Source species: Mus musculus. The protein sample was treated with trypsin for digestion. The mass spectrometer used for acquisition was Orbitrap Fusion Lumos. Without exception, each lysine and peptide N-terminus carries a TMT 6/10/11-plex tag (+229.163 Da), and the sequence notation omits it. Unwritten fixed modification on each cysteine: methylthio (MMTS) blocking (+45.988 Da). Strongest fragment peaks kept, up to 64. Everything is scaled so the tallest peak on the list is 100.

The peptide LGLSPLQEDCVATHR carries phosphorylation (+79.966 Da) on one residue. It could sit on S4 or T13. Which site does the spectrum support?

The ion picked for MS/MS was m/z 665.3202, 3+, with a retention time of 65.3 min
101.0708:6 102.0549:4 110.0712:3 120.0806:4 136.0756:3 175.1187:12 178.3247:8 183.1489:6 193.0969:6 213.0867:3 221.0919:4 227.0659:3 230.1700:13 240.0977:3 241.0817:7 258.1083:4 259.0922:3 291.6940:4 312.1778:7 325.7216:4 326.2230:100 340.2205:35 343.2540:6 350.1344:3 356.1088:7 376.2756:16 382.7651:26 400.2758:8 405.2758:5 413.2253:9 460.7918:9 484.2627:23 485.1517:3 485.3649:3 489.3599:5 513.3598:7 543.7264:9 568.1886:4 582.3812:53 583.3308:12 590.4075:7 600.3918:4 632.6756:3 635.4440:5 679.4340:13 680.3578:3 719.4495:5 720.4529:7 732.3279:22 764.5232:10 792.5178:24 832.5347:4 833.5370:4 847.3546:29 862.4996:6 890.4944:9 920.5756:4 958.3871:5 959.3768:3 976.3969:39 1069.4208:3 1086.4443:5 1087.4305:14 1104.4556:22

Judged by y4 at 484.2627, y7 at 847.3546 and y8 at 976.3969, the fit is to S4 and not to T13. The modification sits at S4, so the peptide is LGLS(+79.97)PLQEDCVATHR.

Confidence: firm, 99%
Assignments: 101.0708 = Imm-Q, 102.0549 = Imm-E, 110.0712 = Imm-H, 175.1187 = y1, 230.1700 = cleaved tag, 240.0977 = int. QE-H2O, 258.1083 = int. QE, 312.1778 = y2, 343.2540 = b1, 400.2758 = b2, 413.2253 = y3, 484.2627 = y4, 485.3649 = a3, 513.3598 = b3, 543.7264 = y9-H2O^2+, 582.3812 = b4-H3PO4, 583.3308 = y5, 679.4340 = b5-H3PO4, 680.3578 = b4, 732.3279 = y6, 792.5178 = b6-H3PO4, 847.3546 = y7, 862.4996 = a6, 890.4944 = b6, 920.5756 = b7-H3PO4, 958.3871 = y8-H2O, 959.3768 = y8-NH3, 976.3969 = y8, 1086.4443 = y9-H2O, 1087.4305 = y9-NH3, 1104.4556 = y9